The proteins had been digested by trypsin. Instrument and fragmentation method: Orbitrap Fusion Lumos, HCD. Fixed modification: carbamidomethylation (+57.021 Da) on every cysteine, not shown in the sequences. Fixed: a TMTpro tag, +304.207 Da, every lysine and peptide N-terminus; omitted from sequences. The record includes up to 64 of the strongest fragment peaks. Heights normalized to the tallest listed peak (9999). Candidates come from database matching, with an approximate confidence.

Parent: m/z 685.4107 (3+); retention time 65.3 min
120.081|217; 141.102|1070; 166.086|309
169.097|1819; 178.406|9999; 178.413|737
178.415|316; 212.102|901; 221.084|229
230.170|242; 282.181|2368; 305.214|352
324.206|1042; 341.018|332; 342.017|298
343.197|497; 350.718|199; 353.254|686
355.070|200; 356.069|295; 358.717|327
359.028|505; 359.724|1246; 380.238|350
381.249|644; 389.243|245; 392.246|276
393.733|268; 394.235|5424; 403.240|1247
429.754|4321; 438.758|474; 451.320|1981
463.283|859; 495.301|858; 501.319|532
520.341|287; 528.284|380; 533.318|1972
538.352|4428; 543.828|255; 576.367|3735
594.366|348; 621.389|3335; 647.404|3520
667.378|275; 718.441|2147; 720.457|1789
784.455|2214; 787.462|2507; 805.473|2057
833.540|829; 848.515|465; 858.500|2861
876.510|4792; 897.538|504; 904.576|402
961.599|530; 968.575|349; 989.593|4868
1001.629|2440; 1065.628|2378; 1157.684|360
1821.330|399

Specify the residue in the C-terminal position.
Lysine, i.e. K.

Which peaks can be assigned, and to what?
451.320 is y1 +K | 538.352 is y2 +S | 343.197 is y3^2 +M(+15.99) | 784.455 is y4 +V | 897.538 is y5 +L | 968.575 is y6 +A | 1065.628 is y7 +P | 533.318 is y7^2 | 392.246 is b1 +S | 463.283 is b2 +A | 576.367 is b3 +L | 647.404 is b4 +A | 718.441 is b5 +A | 805.473 is b6 +S | 876.510 is b7 +A | 989.593 is b8 +L | 1157.684 is b10 +PA | 520.341 is y2-18 | 621.389 is y3-64 | 667.378 is y3-18 | 720.457 is y4-64 | 833.540 is y5-64 | 904.576 is y6-64 | 1001.629 is y7-64 | 501.319 is y7-64^2 | 787.462 is b6-18 | 858.500 is b7-18 | 848.515 is a7 | 961.599 is a8 | 141.102 is int(PA-28) | 169.097 is int(PA) | 282.181 is int(ALP) | 381.249 is int(PALV) | 528.284 is int(PALVM(+15.99)) | 305.214 is whole tag

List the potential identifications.
1. SALAASALPALVM(+15.99)SK	99%

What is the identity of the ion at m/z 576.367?
m/z 576.367 represents b3, namely the first 3 residues (SAL), charge 1+.